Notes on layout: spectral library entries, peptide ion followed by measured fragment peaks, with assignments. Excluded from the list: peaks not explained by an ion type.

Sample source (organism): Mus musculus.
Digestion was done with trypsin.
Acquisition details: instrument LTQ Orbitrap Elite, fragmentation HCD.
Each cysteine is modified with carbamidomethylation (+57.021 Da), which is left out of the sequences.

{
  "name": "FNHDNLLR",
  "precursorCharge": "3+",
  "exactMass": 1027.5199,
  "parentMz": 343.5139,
  "peaks": [[120.081, 100, "imm F"], [158.093, 8, "y1-NH3"], [175.119, 58, "y1"], [202.083, 6, "internal DN-CO"], [224.114, 3, "internal NH-CO"], [230.077, 19, "internal DN"], [252.109, 12, "internal NH"], [253.094, 5, "internal HD"], [271.177, 7, "y2-NH3"], [288.203, 47, "y2"], [367.137, 7, "internal NHD"], [375.700, 5, "y6-NH3++"], [384.212, 16, "y6++"], [401.287, 11, "y3"], [432.720, 12, "y7-NH3++"], [441.234, 7, "y7++"], [497.181, 4, "b4-NH3"], [498.304, 3, "y4-NH3"], [514.205, 6, "b4"], [515.330, 12, "y4"], [611.221, 5, "b5-NH3"], [613.332, 5, "y5-NH3"], [628.249, 4, "b5"], [630.356, 21, "y5"]]
}
Probability: 99%

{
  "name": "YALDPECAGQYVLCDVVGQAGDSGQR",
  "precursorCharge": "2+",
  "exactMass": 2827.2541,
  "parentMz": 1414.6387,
  "peaks": [[136.076, 5, "imm Y"], [175.119, 17, "y1"], [207.112, 8, "a2"], [227.102, 8, "internal PE"], [235.108, 17, "b2"], [342.128, 5, "internal DPE"], [360.199, 6, "y3"], [387.133, 15, "internal PEC"], [447.231, 47, "y4"], [458.169, 9, "internal PECA"], [463.223, 10, "b4"], [562.259, 6, "y5"], [619.280, 34, "y6"], [643.250, 14, "internal PECAGQ"], [689.313, 7, "b6"], [690.317, 43, "y7"], [818.373, 12, "y8"], [849.342, 5, "b7"], [875.396, 100, "y9"], [920.382, 17, "b8"], [974.463, 47, "y10"], [1073.530, 27, "y11"], [1105.462, 17, "b10"], [1175.024, 9, "y22-NH3++"], [1183.528, 47, "y22++"], [1188.561, 21, "y12"], [1268.523, 10, "b11"], [1348.589, 52, "y13"], [1367.594, 15, "b12"], [1444.659, 5, "y14-NH3"], [1461.674, 61, "y14"], [1560.737, 31, "y15"], [1723.808, 22, "y16"], [1908.872, 15, "y18"], [1979.934, 9, "y19"]]
}
Probability: 99%

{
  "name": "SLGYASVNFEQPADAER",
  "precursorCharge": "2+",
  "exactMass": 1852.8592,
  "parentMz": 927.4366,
  "peaks": [[136.076, 45, "imm Y"], [173.130, 23, "a2"], [175.119, 33, "y1"], [193.097, 18, "internal GY-CO"], [201.124, 34, "b2"], [221.093, 16, "internal GY"], [258.145, 36, "b3"], [375.200, 50, "y3"], [658.315, 100, "y6"], [786.363, 41, "y7"], [915.415, 37, "y8"], [1062.489, 32, "y9"], [1176.526, 94, "y10"], [1275.596, 42, "y11"], [1362.622, 62, "y12"], [1433.659, 47, "y13"]]
}
Probability: 99%